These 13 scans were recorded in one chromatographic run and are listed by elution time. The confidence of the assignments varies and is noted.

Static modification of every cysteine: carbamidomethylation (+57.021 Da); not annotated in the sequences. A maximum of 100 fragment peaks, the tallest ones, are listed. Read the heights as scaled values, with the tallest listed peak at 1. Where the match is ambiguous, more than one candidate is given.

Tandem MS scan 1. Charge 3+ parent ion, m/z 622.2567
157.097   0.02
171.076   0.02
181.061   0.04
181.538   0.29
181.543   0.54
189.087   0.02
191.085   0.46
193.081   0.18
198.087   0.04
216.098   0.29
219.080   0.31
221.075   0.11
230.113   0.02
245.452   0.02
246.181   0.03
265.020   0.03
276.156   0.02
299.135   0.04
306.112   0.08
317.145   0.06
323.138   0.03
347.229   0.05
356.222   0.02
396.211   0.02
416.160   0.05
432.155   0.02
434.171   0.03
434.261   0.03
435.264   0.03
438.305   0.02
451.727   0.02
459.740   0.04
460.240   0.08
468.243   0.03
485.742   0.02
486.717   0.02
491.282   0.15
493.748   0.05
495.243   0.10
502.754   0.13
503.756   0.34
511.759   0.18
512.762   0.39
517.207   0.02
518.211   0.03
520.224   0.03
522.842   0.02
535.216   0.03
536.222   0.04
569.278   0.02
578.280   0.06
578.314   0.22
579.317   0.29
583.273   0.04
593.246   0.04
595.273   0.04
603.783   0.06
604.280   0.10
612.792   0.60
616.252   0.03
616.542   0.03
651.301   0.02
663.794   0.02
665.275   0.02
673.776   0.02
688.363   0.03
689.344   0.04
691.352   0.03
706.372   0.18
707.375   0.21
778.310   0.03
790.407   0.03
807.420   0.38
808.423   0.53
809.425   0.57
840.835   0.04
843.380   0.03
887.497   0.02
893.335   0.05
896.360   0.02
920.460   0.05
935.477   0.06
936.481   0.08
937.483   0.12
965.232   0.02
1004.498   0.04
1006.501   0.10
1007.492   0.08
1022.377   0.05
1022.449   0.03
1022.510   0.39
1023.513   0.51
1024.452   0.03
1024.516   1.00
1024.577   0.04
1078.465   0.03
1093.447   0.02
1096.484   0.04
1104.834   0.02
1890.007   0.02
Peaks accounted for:
276.156 → y2 +EK
520.224 → y4 +ED
778.310 → y6 +EE
893.335 → y7 +D
1022.377 → y8 +E
840.835 → y14²⁺
593.246 → y15³⁺ +P
843.380 → b8
486.717 → b9²⁺ +E
157.097 → a2
616.252 → precursor-H2O³⁺
Best candidate: SPGKQDTEEDEEEDEK (prob. 0.60) / anything else (prob. 0.40)

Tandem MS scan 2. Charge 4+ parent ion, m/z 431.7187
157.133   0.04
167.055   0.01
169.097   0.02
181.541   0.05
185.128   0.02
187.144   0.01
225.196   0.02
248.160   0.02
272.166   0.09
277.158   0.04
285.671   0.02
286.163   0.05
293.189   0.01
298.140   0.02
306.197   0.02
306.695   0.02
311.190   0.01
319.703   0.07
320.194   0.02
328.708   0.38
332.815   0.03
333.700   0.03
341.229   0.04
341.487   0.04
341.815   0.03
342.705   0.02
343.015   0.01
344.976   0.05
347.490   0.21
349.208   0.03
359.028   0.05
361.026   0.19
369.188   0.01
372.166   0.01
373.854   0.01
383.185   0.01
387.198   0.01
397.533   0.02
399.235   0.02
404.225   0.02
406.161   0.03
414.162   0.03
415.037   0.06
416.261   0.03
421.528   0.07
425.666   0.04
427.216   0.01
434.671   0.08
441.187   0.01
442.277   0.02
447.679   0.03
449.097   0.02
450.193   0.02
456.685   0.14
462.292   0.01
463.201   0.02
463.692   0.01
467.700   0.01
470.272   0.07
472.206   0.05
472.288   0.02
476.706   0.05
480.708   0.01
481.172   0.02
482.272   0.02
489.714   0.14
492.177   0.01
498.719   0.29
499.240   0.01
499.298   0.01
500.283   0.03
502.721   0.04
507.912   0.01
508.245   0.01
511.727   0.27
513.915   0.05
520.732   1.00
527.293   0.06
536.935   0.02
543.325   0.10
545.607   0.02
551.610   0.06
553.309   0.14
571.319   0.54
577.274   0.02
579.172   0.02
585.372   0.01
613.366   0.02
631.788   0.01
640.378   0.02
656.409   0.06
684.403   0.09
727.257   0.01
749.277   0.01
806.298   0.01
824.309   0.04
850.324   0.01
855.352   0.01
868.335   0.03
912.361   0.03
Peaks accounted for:
248.160 → y2 +TK
349.208 → y3 +T
462.292 → y4 +L
472.206 → y8²⁺
520.732 → y9²⁺ +P
577.274 → y10²⁺ +L
513.915 → y13³⁺ +RET
551.610 → y14³⁺ +L
185.128 → b2 +AL
341.229 → b3 +R
470.272 → b4 +E
571.319 → b5 +T
286.163 → b5²⁺
684.403 → b6 +L
342.705 → b6²⁺
631.788 → b11²⁺
463.201 → y8-H2O²⁺
463.692 → y8-NH3²⁺
511.727 → y9-H2O²⁺
553.309 → b5-H2O
277.158 → b5-H2O²⁺
333.700 → b6-H2O²⁺
157.133 → a2
442.277 → a4
543.325 → a5
656.409 → a6
427.216 → precursor-H2O⁴⁺
169.097 → PA internal
369.188 → RET-H2O internal
387.198 → RET internal
399.235 → LRE internal
500.283 → LRET internal
579.172 → PAE[Cation:Ca]QD internal
Best candidate: ALRETLPAEQDLTTK and a calcium ion in place of two protons (+37.947 Da), position not fixed by the fragments (prob. 0.90)

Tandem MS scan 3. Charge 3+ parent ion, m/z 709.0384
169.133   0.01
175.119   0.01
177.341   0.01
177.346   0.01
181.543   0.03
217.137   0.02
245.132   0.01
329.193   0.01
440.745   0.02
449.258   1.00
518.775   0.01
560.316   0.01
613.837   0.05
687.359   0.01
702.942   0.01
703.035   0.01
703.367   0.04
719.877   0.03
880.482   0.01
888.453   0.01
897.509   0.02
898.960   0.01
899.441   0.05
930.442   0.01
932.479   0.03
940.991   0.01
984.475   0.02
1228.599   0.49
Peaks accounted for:
175.119 → y1 +R
329.193 → y3 +PG
897.509 → y8
449.258 → y8²⁺
613.837 → y11²⁺ +TLD
719.877 → y13²⁺ +PD
940.991 → y17²⁺
245.132 → b2 +LM
687.359 → b6
899.441 → b8 +PD
1228.599 → b11 +TLD
898.960 → b16²⁺
880.482 → y8-NH3
440.745 → y8-NH3²⁺
932.479 → y17-NH3²⁺
217.137 → a2
703.035 → precursor-H2O³⁺
703.367 → precursor-NH3³⁺
Best candidate: LMATNRPDTLDPALMRPGR (prob. 0.90)

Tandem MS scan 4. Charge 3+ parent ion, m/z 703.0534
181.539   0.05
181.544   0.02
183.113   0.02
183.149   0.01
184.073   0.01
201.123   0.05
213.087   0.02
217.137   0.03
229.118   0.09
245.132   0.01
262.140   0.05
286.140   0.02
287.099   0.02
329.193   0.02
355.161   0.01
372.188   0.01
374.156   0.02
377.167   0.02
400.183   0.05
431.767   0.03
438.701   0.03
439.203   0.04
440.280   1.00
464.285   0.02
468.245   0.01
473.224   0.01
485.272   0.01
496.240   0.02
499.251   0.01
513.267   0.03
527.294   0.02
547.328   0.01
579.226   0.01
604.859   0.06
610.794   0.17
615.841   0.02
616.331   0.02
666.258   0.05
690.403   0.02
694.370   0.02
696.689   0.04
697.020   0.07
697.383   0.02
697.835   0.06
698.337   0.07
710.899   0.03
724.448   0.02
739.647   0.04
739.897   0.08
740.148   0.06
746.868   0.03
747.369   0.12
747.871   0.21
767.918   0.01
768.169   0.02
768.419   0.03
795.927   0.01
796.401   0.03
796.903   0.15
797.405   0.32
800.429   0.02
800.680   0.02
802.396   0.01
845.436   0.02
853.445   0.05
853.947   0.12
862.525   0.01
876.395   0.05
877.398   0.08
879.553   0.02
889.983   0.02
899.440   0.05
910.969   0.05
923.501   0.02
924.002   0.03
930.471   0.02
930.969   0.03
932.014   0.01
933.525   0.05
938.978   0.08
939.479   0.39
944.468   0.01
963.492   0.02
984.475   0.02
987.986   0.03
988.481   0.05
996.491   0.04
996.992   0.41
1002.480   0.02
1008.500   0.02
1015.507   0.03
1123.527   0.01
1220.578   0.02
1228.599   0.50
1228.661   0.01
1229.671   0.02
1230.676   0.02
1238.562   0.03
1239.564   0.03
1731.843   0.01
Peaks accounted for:
329.193 → y3 +PGR
879.553 → y8
440.280 → y8²⁺
604.859 → y11²⁺ +TLD
710.899 → y13²⁺ +PD
932.014 → y17²⁺
245.132 → b2 +IM
899.440 → b8
1228.599 → b11 +TLD
889.983 → b16²⁺
862.525 → y8-NH3
431.767 → y8-NH3²⁺
923.501 → y17-NH3²⁺
217.137 → a2
697.383 → precursor-NH3³⁺
924.002 → y17-NH3²⁺ M+1
Best candidate: IMATNRPDTLDPALLRPGR (prob. 0.60) / anything else (prob. 0.40)

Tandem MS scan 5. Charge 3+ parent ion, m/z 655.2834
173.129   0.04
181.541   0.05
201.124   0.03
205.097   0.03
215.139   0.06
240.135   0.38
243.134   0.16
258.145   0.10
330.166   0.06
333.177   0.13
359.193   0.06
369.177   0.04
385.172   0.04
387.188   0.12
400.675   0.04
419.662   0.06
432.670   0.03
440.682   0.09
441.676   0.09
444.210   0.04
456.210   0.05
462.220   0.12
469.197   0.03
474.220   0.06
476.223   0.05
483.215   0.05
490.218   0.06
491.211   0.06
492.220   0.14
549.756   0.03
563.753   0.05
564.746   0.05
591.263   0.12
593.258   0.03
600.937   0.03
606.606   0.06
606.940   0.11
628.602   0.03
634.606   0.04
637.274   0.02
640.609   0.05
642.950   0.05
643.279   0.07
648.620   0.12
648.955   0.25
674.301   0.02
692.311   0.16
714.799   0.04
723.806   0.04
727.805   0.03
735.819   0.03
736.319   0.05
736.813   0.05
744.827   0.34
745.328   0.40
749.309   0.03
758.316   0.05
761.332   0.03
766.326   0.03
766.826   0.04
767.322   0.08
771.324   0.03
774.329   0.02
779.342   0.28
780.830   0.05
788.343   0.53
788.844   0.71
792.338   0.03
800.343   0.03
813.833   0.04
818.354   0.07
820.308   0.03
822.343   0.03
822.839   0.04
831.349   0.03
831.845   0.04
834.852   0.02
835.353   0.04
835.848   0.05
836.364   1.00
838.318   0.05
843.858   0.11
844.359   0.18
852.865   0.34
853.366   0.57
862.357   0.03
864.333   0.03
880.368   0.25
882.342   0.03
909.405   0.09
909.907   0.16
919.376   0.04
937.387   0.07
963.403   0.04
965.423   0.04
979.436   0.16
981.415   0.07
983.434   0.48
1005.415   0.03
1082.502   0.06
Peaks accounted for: nothing assigned
Best candidate: no reliable match

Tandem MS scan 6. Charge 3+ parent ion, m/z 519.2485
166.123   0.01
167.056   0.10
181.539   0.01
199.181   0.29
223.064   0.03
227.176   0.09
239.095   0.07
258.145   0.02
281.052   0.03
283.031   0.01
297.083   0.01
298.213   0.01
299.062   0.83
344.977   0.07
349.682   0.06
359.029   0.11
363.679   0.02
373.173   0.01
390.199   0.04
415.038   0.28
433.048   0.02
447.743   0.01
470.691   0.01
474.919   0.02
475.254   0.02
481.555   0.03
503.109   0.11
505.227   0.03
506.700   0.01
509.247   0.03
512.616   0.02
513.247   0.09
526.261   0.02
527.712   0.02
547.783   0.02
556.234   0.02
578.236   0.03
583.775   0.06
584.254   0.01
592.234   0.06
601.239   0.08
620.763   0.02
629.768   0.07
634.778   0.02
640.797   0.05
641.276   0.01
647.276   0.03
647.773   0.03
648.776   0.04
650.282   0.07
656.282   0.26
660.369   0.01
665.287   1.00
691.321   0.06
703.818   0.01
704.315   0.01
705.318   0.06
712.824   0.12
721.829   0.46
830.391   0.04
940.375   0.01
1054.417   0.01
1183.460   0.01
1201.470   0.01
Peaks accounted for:
390.199 → y3 +NEK
505.227 → y4 +D
506.700 → y9²⁺
556.234 → y10²⁺ +V
629.768 → y11²⁺ +F
665.287 → y12²⁺ +A
721.829 → y13²⁺ +I
481.555 → y13³⁺
227.176 → b2 +II
298.213 → b3 +A
258.145 → y2-H2O
373.173 → y3-NH3
620.763 → y11-H2O²⁺
656.282 → y12-H2O²⁺
712.824 → y13-H2O²⁺
199.181 → a2
513.247 → precursor-H2O³⁺
Best candidate: IIAFVGSPVEDNEK with a calcium ion in place of two protons (+37.947 Da); the site is not settled (prob. 0.90)

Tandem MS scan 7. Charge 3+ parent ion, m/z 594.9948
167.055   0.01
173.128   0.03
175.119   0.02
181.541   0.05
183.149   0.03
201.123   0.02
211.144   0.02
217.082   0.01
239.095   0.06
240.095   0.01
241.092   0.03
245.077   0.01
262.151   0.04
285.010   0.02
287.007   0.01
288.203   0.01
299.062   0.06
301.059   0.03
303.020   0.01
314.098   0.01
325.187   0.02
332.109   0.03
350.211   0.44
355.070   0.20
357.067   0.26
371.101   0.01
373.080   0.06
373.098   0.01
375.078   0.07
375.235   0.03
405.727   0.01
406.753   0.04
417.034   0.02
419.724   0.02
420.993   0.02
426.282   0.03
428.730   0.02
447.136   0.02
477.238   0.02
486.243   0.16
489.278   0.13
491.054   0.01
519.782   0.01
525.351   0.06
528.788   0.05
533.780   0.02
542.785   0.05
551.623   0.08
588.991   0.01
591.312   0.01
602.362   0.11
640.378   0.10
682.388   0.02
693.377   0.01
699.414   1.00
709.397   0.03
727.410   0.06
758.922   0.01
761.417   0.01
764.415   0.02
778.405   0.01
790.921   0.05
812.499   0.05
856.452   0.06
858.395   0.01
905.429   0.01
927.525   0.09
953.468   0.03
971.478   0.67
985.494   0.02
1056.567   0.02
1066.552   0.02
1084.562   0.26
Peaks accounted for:
175.119 → y1 +R
262.151 → y2 +S
375.235 → y3 +I
489.278 → y4 +N
602.362 → y5 +L
699.414 → y6 +P
350.211 → y6²⁺
812.499 → y7 +L
406.753 → y7²⁺
927.525 → y8 +D
1056.567 → y9 +E
528.788 → y9²⁺
426.282 → b4
525.351 → b5 +V
640.378 → b6 +D
727.410 → b7 +S
856.452 → b8 +E
428.730 → b8²⁺
971.478 → b9 +D
486.243 → b9²⁺
1084.562 → b10 +L
542.785 → b10²⁺
591.312 → b11²⁺ +P
761.417 → b14²⁺ +LNI
682.388 → y6-NH3
519.782 → y9-H2O²⁺
709.397 → b7-H2O
419.724 → b8-H2O²⁺
953.468 → b9-H2O
477.238 → b9-H2O²⁺
1066.552 → b10-H2O
533.780 → b10-H2O²⁺
588.991 → precursor-H2O³⁺
173.128 → IS-CO internal
183.149 → LP-CO internal
201.123 → IS internal
211.144 → LP internal
217.082 → SE internal
245.077 → ED internal
314.098 → DSE-H2O internal
325.187 → PLN internal
332.109 → DSE internal
447.136 → DSED internal
Best candidate: IRGVVDSEDLPLNISR (prob. 0.98)

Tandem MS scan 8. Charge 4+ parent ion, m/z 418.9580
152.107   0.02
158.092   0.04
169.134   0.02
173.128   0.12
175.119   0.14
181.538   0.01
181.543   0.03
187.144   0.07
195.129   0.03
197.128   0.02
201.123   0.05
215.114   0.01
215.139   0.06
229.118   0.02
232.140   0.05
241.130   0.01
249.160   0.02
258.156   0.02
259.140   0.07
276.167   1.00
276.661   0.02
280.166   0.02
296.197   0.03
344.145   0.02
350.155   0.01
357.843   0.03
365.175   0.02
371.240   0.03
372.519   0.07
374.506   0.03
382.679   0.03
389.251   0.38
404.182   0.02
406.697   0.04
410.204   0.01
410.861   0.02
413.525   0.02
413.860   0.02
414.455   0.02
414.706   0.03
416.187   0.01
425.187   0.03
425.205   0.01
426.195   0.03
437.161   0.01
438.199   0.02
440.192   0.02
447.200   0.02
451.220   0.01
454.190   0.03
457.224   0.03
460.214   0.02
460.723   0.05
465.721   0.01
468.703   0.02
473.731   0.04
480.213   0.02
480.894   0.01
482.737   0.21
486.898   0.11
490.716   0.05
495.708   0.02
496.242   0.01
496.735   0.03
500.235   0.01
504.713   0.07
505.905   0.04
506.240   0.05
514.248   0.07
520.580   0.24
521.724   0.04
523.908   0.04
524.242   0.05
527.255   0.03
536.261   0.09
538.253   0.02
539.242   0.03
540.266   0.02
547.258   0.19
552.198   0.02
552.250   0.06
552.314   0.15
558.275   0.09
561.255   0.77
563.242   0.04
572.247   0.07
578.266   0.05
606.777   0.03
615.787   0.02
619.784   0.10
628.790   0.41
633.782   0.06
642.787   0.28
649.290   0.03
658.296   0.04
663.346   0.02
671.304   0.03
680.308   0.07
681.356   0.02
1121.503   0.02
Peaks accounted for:
175.119 → y1 +R
276.167 → y2 +T
389.251 → y3 +I
195.129 → y3²⁺
552.314 → y4 +Y
276.661 → y4²⁺
460.214 → y7²⁺ +TVE[Cation:Ca]
615.787 → y10²⁺ +DPV
680.308 → y11²⁺ +E
215.139 → b2 +LT
558.275 → b5 +VED
1121.503 → b10
158.092 → y1-NH3
258.156 → y2-H2O
259.140 → y2-NH3
371.240 → y3-H2O
606.777 → y10-H2O²⁺
671.304 → y11-H2O²⁺
197.128 → b2-H2O
296.197 → b3-H2O
540.266 → b5-H2O
187.144 → a2
414.455 → precursor-H2O⁴⁺
344.145 → VED internal
414.706 → precursor-H2O⁴⁺ M+1
Best candidate: LTVEDPVTVEYITR + a calcium ion in place of two protons (+37.947 Da) (site open) (prob. 0.90)

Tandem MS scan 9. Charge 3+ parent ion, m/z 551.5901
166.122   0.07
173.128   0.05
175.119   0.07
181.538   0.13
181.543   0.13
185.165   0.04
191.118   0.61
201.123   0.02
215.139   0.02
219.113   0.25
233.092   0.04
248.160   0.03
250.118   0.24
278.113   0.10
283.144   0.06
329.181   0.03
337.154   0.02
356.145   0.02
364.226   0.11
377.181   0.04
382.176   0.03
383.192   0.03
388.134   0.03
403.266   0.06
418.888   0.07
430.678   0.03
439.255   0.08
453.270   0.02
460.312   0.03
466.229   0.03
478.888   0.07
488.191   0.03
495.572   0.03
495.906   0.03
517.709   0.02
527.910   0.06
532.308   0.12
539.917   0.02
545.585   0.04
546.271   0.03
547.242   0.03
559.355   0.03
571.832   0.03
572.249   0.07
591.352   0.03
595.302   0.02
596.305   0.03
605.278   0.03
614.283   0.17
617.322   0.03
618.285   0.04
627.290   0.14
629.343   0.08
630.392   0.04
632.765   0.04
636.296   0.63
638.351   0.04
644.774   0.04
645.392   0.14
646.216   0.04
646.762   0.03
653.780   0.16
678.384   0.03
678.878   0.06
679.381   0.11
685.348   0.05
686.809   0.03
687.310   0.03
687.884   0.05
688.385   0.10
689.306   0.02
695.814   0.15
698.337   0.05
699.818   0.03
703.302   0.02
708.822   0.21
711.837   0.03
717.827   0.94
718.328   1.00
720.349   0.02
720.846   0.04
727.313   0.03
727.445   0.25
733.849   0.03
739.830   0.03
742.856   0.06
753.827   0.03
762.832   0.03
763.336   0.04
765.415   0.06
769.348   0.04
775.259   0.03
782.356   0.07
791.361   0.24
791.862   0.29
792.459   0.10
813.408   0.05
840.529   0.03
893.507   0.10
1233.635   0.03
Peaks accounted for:
248.160 → y2 +TK
460.312 → y4 +VL
591.352 → y5 +M
678.384 → y6 +S
765.415 → y7 +S
636.296 → y11²⁺
717.827 → y12²⁺ +Y
478.888 → y12³⁺
791.361 → y13²⁺ +F
527.910 → y13³⁺
219.113 → b2 +AF
382.176 → b3 +Y
646.216 → b5 +PE[Cation:Ca]
775.259 → b6 +E
627.290 → y11-H2O²⁺
708.822 → y12-H2O²⁺
782.356 → y13-H2O²⁺
191.118 → a2
545.585 → precursor-H2O³⁺
718.328 → y12²⁺ M+1
791.862 → y13²⁺ M+1
Best candidate: AFYPEEISSMVLTK plus a calcium ion in place of two protons (+37.947 Da), site not determined (prob. 0.90)

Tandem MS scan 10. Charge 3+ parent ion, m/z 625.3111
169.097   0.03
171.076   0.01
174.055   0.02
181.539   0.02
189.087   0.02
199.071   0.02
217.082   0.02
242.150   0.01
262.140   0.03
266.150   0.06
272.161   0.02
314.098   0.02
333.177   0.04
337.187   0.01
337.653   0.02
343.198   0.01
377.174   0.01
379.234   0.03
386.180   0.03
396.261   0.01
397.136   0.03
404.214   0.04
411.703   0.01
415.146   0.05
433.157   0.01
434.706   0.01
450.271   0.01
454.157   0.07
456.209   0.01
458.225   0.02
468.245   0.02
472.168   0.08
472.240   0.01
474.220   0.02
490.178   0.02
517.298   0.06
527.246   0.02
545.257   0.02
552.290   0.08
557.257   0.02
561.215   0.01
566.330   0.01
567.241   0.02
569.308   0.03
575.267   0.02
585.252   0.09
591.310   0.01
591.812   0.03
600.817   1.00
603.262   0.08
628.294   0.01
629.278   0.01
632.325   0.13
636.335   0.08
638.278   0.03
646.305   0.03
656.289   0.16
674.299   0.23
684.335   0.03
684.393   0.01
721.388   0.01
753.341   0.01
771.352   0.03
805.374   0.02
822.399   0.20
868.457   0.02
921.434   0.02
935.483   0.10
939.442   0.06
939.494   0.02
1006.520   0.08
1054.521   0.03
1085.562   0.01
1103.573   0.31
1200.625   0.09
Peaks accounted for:
262.140 → y2 +DK
333.177 → y3 +A
404.214 → y4 +A
517.298 → y5 +L
632.325 → y6 +D
822.399 → y7 +W[Trp->Kynurenin]
411.703 → y7²⁺
935.483 → y8 +L
468.245 → y8²⁺
1006.520 → y9 +A
1103.573 → y10 +P
552.290 → y10²⁺
1200.625 → y11 +P
600.817 → y11²⁺
636.335 → y12²⁺ +A
721.388 → y14²⁺ +GL
217.082 → b2 +ES
433.157 → b4 +DT
490.178 → b5 +G
603.262 → b6 +L
674.299 → b7 +A
771.352 → b8 +P
939.442 → b10 +PA
805.374 → y7-NH3
1085.562 → y10-H2O
591.812 → y11-H2O²⁺
199.071 → b2-H2O
314.098 → b3-H2O
415.146 → b4-H2O
472.168 → b5-H2O
585.252 → b6-H2O
656.289 → b7-H2O
753.341 → b8-H2O
921.434 → b10-H2O
189.087 → a2
575.267 → a6
646.305 → a7
169.097 → AP internal
242.150 → GLA internal
266.150 → APP internal
272.161 → TGL internal
337.187 → APPA internal
343.198 → TGLA internal
379.234 → LAPP internal
569.308 → PPALW[Trp->Kynurenin] internal
684.335 → PPALW[Trp->Kynurenin]D internal
Best candidate: ESDTGLAPPALW[Trp->Kynurenin]DLAADK (prob. 0.90)

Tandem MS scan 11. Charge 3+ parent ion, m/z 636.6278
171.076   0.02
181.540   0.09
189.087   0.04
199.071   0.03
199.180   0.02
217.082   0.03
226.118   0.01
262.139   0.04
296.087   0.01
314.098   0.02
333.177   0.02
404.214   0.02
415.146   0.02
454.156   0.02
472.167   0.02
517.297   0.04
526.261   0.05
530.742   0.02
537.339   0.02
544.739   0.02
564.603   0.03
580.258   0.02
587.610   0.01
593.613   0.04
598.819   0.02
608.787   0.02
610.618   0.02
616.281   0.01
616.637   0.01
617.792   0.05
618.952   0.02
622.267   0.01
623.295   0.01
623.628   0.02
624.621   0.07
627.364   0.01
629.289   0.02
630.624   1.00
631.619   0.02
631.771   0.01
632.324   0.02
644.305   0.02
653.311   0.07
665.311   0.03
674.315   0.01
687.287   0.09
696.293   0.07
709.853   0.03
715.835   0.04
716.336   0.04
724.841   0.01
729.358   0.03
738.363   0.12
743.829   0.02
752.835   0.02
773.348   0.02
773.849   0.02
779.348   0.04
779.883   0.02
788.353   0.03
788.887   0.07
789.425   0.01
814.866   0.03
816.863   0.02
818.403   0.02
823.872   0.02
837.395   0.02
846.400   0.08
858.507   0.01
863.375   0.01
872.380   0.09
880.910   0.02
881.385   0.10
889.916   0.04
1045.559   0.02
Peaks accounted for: nothing assigned
Best candidate: no confident match

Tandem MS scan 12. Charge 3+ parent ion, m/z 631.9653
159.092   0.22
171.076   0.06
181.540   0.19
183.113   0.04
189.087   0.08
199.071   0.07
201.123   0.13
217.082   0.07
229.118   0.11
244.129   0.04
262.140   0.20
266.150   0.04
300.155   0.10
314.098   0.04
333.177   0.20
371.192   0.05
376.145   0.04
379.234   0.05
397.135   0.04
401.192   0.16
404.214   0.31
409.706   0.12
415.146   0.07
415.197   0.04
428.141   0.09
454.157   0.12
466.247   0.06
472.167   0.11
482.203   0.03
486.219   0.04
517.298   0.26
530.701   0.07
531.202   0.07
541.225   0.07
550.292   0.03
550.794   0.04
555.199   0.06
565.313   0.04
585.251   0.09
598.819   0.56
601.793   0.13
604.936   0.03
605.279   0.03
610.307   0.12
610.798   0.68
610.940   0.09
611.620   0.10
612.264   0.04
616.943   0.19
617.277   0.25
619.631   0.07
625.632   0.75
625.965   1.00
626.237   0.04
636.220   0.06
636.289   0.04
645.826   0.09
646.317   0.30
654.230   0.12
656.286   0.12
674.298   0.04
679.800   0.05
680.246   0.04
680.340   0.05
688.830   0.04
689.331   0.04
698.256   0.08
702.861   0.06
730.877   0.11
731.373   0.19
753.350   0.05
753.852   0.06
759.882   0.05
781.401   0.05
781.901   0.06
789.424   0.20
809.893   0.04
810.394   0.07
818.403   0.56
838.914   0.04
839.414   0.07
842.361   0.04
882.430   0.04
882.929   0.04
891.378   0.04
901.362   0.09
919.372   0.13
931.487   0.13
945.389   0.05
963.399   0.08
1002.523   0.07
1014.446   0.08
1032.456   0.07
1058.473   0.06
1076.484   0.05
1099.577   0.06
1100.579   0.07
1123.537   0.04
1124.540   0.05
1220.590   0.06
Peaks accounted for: nothing assigned
Best candidate: not identified

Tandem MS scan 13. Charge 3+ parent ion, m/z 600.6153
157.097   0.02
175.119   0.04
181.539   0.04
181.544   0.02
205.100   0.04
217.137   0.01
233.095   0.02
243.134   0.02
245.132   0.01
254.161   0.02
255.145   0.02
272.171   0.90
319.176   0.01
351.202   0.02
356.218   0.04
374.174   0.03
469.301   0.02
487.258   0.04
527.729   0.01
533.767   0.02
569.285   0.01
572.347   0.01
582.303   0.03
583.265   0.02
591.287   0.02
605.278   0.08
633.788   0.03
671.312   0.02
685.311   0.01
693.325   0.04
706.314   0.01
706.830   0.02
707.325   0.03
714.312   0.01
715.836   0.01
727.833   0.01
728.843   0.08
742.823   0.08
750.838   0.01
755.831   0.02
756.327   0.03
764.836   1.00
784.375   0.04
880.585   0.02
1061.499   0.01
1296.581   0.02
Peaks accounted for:
175.119 → y1 +R
272.171 → y2 +P
591.287 → y5 +GFD
706.314 → y6 +D
1061.499 → y9 +NQL
727.833 → y12²⁺ +E[Cation:Ca]LI
784.375 → y13²⁺ +L
233.095 → b2 +TM
254.161 → y2-H2O
255.145 → y2-NH3
205.100 → a2
Best candidate: TMLELINQLDGFDPR + a calcium ion in place of two protons (+37.947 Da) (site open) (prob. 0.90)

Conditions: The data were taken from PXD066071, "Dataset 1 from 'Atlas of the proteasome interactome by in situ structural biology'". The sample derives from Homo sapiens. The sample: treatment: in situ SDA crosslinking with UV; fraction: SEC fraction 8. Enzymatic digestion was performed using trypsin. These spectra were measured on Orbitrap Eclipse.